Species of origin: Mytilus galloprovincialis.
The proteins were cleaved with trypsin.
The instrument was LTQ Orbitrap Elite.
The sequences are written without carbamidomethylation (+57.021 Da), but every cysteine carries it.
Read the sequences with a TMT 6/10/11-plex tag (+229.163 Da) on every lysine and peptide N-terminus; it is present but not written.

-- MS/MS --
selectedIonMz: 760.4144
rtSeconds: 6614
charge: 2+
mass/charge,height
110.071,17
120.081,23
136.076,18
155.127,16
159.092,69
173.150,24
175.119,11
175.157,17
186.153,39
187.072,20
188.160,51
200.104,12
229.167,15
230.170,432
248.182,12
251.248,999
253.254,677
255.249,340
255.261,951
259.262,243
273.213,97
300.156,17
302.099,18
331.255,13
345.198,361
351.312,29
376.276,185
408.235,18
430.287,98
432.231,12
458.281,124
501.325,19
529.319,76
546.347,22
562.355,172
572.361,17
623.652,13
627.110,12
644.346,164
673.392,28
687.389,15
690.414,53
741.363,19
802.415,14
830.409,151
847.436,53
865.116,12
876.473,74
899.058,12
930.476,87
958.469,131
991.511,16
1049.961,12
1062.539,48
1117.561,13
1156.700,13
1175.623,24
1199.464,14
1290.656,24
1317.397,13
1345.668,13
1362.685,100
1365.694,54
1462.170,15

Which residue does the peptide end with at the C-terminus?
K, lysine.

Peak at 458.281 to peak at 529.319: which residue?
The residue matching the gap of 71.038 is alanine (A), residue mass 71.037.

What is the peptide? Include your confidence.
DLADDAQWK (confident, 99%)

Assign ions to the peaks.
cleaved tag = 230.170, b1 = 345.198, y1 = 376.276, y2 = 562.355, b4 = 644.346, b6 = 830.409, b7 = 958.469, b2 = 458.281, a2 = 430.287, a7 = 930.476, b3 = 529.319, y5 = 876.473, Imm-W = 159.092, y3 = 690.414, y7 = 1062.539, y3-NH3 = 673.392, y8 = 1175.623, a3 = 501.325, b5-H2O = 741.363, internal ADD = 302.099, internal LAD = 300.156, y6 = 991.511, a6 = 802.415

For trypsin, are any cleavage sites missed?
No, none.

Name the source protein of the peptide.
Calponin-homology (CH) domain-containing protein (MGAL_10B092334A, A0A8B6CFZ5), residues 23 to 31; number of other genes with the same peptide: 1.

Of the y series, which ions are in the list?
y1, y2, y3, y5, y6, y7 and y8.